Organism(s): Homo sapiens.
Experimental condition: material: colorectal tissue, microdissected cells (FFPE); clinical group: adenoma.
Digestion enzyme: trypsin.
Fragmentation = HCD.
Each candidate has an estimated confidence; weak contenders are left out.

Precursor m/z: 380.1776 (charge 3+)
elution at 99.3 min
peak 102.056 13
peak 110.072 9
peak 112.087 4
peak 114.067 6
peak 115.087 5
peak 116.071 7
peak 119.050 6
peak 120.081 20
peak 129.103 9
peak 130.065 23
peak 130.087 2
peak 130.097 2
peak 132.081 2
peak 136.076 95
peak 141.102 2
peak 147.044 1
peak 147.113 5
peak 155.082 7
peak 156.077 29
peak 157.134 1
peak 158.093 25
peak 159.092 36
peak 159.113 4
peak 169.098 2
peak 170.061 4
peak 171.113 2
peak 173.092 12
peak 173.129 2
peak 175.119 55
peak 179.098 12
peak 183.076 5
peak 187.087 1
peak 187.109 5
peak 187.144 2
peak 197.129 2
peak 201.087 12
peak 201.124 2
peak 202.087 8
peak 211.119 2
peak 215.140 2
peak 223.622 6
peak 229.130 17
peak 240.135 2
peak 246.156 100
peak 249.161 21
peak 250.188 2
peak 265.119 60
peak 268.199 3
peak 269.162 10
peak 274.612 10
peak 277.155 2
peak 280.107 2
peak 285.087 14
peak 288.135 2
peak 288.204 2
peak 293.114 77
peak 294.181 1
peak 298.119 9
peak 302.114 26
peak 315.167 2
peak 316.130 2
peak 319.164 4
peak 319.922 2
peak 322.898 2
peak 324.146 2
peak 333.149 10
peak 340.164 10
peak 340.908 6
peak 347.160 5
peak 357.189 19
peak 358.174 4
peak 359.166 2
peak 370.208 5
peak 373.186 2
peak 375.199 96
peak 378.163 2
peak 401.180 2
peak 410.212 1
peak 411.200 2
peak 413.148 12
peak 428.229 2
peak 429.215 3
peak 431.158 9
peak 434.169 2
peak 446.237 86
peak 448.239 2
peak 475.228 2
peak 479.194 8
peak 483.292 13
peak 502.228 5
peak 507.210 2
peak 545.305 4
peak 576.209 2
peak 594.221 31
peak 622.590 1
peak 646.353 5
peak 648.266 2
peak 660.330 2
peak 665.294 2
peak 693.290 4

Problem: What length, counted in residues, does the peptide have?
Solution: 9 residues in total.

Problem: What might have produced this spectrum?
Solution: {"YEWDVAEAR": "99%"}

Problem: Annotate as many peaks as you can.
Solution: 102.056: imm. E, 112.087: imm. R-NH3, 136.076: imm. Y, 158.093: y1-NH3, 159.092: imm. W, 171.113: int VA, 173.092: int AE-CO, 175.119: y1, 179.098: y3-H2O^2, 183.076: int AE-H2O, 201.087: int AE, 223.622: y4^2, 229.130: y2-NH3, 246.156: y2, 265.119: a2, 288.135: int EW-CO, 293.114: b2, 298.119: int EW-H2O, 302.114: int WD, 316.130: int EW, 357.189: y3-H2O, 358.174: y3-NH3, 375.199: y3, 401.180: int WDV, 413.148: int EWD-H2O, 428.229: y4-H2O, 429.215: y4-NH3, 431.158: int EWD, 446.237: y4, 479.194: b3, 545.305: y5, 576.209: b4-H2O, 594.221: b4, 660.330: y6, 665.294: a5, 693.290: b5

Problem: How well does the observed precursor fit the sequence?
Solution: Using the theoretical m/z of 380.1770, one obtains an error of +1.7 ppm.